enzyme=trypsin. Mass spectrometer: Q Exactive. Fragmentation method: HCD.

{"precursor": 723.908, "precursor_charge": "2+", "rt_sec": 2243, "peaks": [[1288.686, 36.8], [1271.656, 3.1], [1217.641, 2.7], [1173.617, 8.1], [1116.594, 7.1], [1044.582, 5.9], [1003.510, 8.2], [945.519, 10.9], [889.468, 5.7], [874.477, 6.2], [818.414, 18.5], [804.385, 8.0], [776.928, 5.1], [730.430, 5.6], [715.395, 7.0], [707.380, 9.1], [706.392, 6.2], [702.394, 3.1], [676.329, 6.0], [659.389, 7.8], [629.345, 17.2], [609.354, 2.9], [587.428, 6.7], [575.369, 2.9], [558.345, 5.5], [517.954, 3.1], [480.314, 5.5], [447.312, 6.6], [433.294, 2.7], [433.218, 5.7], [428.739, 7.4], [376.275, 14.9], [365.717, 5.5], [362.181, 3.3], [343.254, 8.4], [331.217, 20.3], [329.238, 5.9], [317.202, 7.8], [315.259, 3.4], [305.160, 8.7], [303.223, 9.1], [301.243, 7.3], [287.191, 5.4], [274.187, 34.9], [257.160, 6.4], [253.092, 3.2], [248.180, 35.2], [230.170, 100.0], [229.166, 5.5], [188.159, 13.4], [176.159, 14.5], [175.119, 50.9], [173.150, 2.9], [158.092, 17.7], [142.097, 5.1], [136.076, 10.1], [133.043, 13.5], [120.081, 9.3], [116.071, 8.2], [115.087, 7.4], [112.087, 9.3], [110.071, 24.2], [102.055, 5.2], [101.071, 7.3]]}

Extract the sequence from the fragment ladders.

Taking the precursor at m/z 723.908 with its charge of 2+, we get a neutral mass of 1445.801 Da.

y series, read from the C-terminus, beginning at water plus a proton (19.018):
y1 175.119: +156.101 = R
y2 274.187: +99.068 = V
y? 889.468: +615.281 = an unassigned stretch
y? 1003.510: +114.042 = N
y? 1116.594: +113.084 = L/I
Whole peptide (MH+) minus the last y ion: 330.21 = T with the terminal +229.16

b series from the N-terminal end, starting value H+ (1.007):
b1 331.217: +330.210 = T with the terminal +229.16
b3 558.345: +227.128 = a gap that could be A + R, or L/I + N, or Q + V
b4 659.389: +101.044 = T
b5 730.430: +71.041 = A
b7 874.477: +144.047 = a gap that could be G + S
b8 945.519: +71.042 = A
b9 1044.582: +99.063 = V
b10 1173.617: +129.035 = E
Subtracting water and the last b ion from MH+: 255.18 = a gap that could be R + V

These singly charged ions give only part of the sequence: [+229.1629]-TLNTA[144.047 Da]AVEVR. Mass does not tell L from I, so L stands for either.

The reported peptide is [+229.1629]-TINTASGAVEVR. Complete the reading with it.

144.047 = SG (calculated 144.053)
Whole peptide: calculated 1445.804 Da, measured 1445.801.

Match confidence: secure, 99%
Matched peaks:
* 102.055 = immonium E
* 112.087 = immonium R-NH3
* 158.092 = y_1-NH3
* 175.119 = y_1
* 230.170 = whole tag
* 257.160 = y_2-NH3
* 274.187 = y_2
* 303.223 = a_1
* 331.217 = b_1
* 558.345 = b_3
* 659.389 = b_4
* 715.395 = precursor-NH3 2+
* 730.430 = b_5
* 874.477 = b_7
* 889.468 = y_9
* 945.519 = b_8
* 1003.510 = y_10
* 1044.582 = b_9
* 1116.594 = y_11
* 1173.617 = b_10